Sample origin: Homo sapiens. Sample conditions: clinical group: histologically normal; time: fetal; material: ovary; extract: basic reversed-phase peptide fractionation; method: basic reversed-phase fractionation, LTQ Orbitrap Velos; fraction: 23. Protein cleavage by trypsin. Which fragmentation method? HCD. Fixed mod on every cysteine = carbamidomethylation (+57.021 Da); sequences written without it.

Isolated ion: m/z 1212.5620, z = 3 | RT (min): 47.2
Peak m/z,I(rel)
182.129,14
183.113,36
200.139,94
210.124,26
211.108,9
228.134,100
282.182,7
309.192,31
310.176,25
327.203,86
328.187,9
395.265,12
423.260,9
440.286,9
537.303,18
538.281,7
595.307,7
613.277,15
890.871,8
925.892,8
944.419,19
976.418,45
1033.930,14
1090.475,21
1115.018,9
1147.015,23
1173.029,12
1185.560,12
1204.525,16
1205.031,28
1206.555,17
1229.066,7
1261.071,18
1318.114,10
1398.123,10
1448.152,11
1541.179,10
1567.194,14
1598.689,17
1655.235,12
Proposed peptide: QVVIDGETCLLDILDTAGQEEYSAMRDQYM[Oxidation]R, 85%; or QVVIDGETCLLDILDTAGQEEYSAM[Oxidation]RDQYMR, 5%
PTMs: oxidation on M30
Precursor error: +1.4 ppm
Matched intensity: 84%
Order not fixed by the main ion series: Q1-V2, G6-E7, T8-L10, A17-D27, Q28-R31
Assignments, taking the likeliest candidate:
| m/z | ion |
|---|---|
| 200.14 | a2 |
| 210.12 | b2-H2O |
| 211.11 | b2-NH3 |
| 228.13 | b2 |
| 309.19 | b3-H2O |
| 310.18 | b3-NH3 |
| 327.20 | b3 |
| 328.19 | int VID |
| 423.26 | b4-NH3 |
| 440.29 | b4 |
| 537.30 | b5-H2O |
| 538.28 | b5-NH3 |
| 595.31 | b6-NH3 |
| 613.28 | y4 |
| 925.89 | y15^2 |
| 944.42 | y16-CH4SO^2 |
| 976.42 | y16^2 |
| 1033.93 | y17^2 |
| 1090.48 | y18^2 |
| 1115.02 | y19-CH4SO^2 |
| 1147.02 | y19^2 |
| 1204.53 | y20^2 |
| 1205.03 | y20^2 13C |
| 1206.56 | parent-H2O^3 |
| 1229.07 | y21-CH4SO^2 |
| 1261.07 | y21^2 |
| 1448.15 | y24^2 |
| 1541.18 | y26^2 |
| 1598.69 | y27^2 |
| 1655.24 | y28^2 |